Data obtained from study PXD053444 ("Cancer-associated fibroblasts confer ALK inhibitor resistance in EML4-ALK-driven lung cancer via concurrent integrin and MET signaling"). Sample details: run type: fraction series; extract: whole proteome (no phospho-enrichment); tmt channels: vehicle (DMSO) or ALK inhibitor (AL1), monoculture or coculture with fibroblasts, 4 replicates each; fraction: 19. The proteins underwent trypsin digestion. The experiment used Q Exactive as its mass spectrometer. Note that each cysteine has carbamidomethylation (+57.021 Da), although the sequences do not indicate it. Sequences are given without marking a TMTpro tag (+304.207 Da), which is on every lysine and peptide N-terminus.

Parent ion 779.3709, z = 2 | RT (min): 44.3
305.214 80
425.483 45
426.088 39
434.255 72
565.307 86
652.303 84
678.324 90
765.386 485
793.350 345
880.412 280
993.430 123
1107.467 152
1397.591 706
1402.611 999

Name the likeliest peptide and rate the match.
1. EEDDAENYRL (99%)

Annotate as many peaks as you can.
[(565.307, "y4"), (765.386, "y6"), (880.412, "y7"), (434.255, "b1"), (678.324, "b3"), (793.350, "b4"), (993.430, "b6"), (1107.467, "b7"), (305.214, "whole tag")]

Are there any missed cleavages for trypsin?
Count: 1. Location: after R9.

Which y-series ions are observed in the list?
y4, y6 and y7.

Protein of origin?
Dimethyladenosine transferase 1, mitochondrial (TFB1M, Q8WVM0), residues 337 to 346.